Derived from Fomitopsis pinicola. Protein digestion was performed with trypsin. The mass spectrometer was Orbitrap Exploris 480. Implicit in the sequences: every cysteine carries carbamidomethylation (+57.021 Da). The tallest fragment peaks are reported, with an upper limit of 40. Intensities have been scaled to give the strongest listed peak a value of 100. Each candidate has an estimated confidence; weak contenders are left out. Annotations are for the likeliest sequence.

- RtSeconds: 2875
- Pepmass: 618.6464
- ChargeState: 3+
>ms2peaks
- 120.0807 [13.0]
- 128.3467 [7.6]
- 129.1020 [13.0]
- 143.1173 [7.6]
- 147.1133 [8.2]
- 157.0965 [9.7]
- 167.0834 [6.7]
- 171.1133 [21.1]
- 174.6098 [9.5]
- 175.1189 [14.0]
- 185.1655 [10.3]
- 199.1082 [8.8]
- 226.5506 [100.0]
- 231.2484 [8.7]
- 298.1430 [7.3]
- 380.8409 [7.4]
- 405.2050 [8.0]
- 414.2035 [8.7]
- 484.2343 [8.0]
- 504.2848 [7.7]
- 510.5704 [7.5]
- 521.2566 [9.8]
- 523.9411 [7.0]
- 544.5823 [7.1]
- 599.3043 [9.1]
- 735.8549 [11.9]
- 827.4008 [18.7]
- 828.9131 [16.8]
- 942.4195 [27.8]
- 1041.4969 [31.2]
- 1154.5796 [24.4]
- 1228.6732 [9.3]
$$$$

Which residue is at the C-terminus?
The residue is arginine (R).

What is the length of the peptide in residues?
Peptide length = 17 residues.

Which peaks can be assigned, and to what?
y1 (175.12); y3 (405.21); y7 (827.40); y7++ (414.20); y8 (942.42); y9 (1041.50); y9++ (521.26); y10 (1154.58); b2 (199.11); a2 (171.11); PSVDTV internal (599.30)

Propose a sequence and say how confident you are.
TPSVDTVIVDGHEVTER - very strong

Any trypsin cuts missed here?
No missed sites.